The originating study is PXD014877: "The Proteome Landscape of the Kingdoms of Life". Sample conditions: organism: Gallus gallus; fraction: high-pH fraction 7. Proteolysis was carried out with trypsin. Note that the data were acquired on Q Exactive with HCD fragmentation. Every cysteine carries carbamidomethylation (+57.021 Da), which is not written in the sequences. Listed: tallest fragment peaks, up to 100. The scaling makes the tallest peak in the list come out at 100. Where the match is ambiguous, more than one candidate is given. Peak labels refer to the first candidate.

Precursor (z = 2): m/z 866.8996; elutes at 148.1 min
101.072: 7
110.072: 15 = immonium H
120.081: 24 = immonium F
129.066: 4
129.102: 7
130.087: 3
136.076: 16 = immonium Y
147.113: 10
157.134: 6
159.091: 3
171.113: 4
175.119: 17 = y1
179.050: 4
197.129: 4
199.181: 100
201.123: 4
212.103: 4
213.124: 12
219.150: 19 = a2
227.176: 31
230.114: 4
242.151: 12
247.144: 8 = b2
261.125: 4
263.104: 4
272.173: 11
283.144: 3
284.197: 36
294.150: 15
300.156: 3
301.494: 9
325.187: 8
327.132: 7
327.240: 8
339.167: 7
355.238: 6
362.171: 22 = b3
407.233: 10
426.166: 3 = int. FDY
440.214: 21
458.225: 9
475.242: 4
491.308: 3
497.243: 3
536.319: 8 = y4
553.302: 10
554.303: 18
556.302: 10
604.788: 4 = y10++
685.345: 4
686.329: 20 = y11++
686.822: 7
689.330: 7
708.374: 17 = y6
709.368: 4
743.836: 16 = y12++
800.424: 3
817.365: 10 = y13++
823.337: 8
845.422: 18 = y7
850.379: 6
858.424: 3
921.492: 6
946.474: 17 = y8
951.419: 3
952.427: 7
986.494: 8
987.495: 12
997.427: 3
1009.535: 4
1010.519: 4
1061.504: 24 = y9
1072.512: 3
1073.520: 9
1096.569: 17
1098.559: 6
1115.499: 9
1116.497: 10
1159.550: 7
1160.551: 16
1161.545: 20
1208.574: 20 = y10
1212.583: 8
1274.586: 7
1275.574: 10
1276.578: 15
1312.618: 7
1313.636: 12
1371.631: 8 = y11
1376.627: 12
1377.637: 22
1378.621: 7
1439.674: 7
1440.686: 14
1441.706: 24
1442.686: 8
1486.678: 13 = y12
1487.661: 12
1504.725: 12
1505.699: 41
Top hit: VFDYFDTHGDFTLR
Chance of being right: 99%
PTMs: none
Explained intensity: 26%
Bonds covered: 10 of 13
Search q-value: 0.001
Neutral mass: 1731.785 Da
Peptide ends: one end was not made by the enzyme